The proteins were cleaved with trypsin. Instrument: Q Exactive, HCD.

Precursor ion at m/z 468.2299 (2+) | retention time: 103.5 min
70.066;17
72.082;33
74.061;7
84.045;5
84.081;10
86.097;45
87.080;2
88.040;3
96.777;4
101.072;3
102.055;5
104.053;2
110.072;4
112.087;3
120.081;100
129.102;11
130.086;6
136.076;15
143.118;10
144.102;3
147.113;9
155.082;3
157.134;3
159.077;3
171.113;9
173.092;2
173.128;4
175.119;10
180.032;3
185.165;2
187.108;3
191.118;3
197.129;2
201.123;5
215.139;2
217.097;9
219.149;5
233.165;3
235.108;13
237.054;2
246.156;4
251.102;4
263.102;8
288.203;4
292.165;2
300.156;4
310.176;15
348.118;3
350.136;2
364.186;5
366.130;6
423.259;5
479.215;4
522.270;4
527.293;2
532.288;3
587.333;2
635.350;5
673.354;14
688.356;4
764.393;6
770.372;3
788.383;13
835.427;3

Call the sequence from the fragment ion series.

The precursor at m/z 468.2299 with charge 2+ has a neutral mass of 934.445 Da.

y-ion series, C-terminus onward, starting at 19.018 (water plus a proton):
y1 147.113: +128.095 = K
y2 310.176: +163.063 = Y
y3 423.259: +113.083 = L/I
y5 673.354: +250.095 = a gap consistent with C + F, or S + Y
y6 788.383: +115.029 = D
Delta mass, final y ion to intact peptide (MH+): 147.07 = F

The b ladder begins at 1.007 (a proton) and is read from the N-terminus:
b2 263.102: +262.095 = a gap consistent with D + F, or M + M
b3 350.136: +87.034 = S

Between the cleavages of b 350.136 and y 423.259, by the precursor mass: 163.06 = Y

The peptide FDSYLYK is the match, with a theoretical mass of 934.444 Da. The ladders do not distinguish L from I.

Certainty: 99%
Interpreted peaks:
ion	m/z
Imm-K-NH3	84.081
Imm-L/I	86.097
Imm-D	88.040
Imm-F	120.081
y1-H2O	129.102
y1-NH3	130.086
Imm-Y	136.076
y1	147.113
a2	235.108
int SY	251.102
b2	263.102
y2-H2O	292.165
y2	310.176
int DSY-H2O	348.118
b3	350.136
int SYL	364.186
int DSY	366.130
y3	423.259
int DSYL	479.215
y5	673.354
y6-H2O	770.372
y6	788.383